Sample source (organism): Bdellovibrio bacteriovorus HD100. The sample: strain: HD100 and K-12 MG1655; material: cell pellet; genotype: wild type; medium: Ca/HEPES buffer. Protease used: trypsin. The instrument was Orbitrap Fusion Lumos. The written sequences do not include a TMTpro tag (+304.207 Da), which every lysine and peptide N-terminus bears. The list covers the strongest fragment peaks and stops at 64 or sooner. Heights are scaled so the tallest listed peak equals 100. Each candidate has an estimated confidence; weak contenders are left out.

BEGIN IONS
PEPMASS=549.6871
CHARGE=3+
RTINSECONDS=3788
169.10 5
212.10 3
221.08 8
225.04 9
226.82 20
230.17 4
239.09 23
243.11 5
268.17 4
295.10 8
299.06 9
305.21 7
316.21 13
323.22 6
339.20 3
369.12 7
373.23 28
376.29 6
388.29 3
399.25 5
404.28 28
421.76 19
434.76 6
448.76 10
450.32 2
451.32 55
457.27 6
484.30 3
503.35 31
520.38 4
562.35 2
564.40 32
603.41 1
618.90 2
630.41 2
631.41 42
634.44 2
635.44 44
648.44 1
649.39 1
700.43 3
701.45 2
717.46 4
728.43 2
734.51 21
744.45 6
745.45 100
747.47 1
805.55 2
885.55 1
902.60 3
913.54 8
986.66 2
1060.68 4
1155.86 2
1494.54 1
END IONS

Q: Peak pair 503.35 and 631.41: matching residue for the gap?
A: gap=128.06; residue=glutamine (Q); residue mass=128.06

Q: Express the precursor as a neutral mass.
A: The value is 1646.039 Da, the product of (m/z − 1.00728) and 3.

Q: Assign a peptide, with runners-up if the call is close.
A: VVQNPAVAIK
Confidence in the match: confident

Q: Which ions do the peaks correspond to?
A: b4 at 745.45, y1 at 451.32, y3 at 635.44, b3 at 631.41, y2 at 564.40, b2 at 503.35, b1 at 404.28, y4 at 734.51, b6 at 913.54, cleaved tag at 305.21, a1 at 376.29, internal-PA at 169.10, internal-QN at 243.11, a4 at 717.46, internal-PAV at 268.17, internal-NP at 212.10, internal-PAVA at 339.20, y6 at 902.60, y5 at 805.55, b4-17 at 728.43, a6 at 885.55, a3 at 603.41

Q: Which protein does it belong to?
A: Flagellar assembly factor FliW (fliW, Q6MQD1), residues 146 to 155.